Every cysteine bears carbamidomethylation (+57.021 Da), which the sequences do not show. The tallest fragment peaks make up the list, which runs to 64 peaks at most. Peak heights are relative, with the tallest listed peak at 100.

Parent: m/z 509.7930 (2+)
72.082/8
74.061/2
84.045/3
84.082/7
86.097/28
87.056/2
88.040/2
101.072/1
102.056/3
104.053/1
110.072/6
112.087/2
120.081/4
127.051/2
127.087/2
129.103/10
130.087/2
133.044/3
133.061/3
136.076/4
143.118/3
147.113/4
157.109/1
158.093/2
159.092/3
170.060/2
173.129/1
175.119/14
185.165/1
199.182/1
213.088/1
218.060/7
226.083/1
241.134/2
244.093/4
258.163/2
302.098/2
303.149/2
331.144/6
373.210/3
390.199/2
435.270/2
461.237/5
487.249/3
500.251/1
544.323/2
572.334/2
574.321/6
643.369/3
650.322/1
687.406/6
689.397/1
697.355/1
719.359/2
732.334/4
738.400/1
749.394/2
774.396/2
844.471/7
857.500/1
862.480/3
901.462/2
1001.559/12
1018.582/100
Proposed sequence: RLVVGGFDR 0.99
Molecular formula: C45H75N15O12
Monoisotopic mass: 1017.5720 Da
Precursor mass error: -0.5 ppm
Share of listed intensity explained: 53%
Bonds covered: 4 of 8
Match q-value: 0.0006
Order not shown by the fragments: V4-D8
Assignments:
175.119 y(1)+
650.322 y(6)+
749.394 y(7)+
862.480 y(8)+
844.471 b(8)+
157.109 y(1)-H2O+
158.093 y(1)-NH3+
1018.582 precursor+
72.082 imm. V
86.097 imm. L/I
88.040 imm. D
112.087 imm. R-NH3
120.081 imm. F

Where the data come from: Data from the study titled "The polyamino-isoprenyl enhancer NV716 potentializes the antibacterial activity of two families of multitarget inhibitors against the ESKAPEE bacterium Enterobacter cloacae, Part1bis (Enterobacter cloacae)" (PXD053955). Organism: Enterobacter cloacae. Recorded for this sample: strain: ATCC 23355; material: cell lysate; extract: streptavidin enrichment of click-labelled proteins. Enzyme: trypsin. Instrument used: Q Exactive Plus. Where isotope peaks gave a fragment's charge, it was converted to its singly charged m/z.